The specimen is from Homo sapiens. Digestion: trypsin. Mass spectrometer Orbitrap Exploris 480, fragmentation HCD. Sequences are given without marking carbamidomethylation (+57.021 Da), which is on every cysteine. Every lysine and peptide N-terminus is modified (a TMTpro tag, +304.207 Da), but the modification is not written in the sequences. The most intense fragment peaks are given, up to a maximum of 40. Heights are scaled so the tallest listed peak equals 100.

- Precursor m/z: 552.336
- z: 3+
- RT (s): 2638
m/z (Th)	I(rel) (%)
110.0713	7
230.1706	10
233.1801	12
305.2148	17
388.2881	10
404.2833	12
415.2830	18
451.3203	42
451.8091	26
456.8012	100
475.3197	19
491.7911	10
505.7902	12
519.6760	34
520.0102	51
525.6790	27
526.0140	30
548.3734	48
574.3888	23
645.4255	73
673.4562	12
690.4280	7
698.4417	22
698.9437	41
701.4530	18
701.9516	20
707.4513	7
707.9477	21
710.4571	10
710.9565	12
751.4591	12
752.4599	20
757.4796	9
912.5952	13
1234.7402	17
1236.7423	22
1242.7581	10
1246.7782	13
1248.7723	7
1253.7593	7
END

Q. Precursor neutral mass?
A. Using (m/z − 1.00728) × 3, the mass is 1653.986 Da.

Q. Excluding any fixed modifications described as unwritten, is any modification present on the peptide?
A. Yes, phosphorylation on T6.

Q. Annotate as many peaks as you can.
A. 305.2148 cleaved tag, 404.2833 b1, 415.2830 b5(2+), 451.3203 y1, 456.8012 b6-H3PO4(2+), 475.3197 b2, 505.7902 b6(2+), 519.6760 prec-H3PO4(3+), 520.0102 prec-H3PO4(3+) M+1, 548.3734 y2, 574.3888 b3, 645.4255 y3, 673.4562 b4, 912.5952 b6-H3PO4

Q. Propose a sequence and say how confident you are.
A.
  VAVVRT[+79.9663]PPK (firm)

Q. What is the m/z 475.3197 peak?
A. The ion observed at m/z 475.3197 is b2. It represents the first 2 residues (VA), charge 1+.

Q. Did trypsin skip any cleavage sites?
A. The sequence shows 1: after R5.

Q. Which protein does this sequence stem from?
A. Microtubule-associated protein tau (MAPT, P10636), residues 543 to 551.